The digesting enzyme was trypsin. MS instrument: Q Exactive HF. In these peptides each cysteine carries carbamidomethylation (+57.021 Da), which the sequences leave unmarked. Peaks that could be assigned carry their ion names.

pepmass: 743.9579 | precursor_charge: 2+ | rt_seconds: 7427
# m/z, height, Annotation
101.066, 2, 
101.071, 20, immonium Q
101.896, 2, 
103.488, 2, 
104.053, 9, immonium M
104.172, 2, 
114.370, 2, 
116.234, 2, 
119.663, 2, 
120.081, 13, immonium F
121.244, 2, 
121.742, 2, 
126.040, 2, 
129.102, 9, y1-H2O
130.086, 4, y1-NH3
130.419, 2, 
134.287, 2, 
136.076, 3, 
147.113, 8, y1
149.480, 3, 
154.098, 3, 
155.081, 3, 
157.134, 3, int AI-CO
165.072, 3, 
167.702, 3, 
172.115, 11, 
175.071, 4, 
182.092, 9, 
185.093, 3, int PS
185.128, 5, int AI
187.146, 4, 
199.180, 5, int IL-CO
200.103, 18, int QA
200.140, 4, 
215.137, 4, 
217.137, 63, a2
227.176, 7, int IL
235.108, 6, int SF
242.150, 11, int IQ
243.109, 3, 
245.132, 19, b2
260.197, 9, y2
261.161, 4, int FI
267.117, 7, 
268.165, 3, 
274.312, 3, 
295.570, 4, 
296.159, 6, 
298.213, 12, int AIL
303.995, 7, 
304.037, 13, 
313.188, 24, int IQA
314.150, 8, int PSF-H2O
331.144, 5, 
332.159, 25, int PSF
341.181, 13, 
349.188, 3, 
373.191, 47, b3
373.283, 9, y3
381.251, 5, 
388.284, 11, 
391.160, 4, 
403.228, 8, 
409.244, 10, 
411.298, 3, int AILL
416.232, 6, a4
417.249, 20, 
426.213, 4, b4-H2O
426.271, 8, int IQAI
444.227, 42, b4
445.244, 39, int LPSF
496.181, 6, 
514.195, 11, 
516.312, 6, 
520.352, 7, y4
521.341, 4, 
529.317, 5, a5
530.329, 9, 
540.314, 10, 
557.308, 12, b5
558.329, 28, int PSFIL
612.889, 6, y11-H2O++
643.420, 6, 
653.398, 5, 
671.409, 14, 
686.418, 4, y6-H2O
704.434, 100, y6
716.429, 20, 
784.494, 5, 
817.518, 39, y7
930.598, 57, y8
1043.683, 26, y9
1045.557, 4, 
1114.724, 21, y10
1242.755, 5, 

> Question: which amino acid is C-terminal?
The residue is lysine (K).

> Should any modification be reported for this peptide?
Nope.

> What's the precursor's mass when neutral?
1485.901 Da, which is the difference m/z − 1.00728 multiplied by 2.

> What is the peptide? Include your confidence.
  MIQAILLPSFILK: 0.99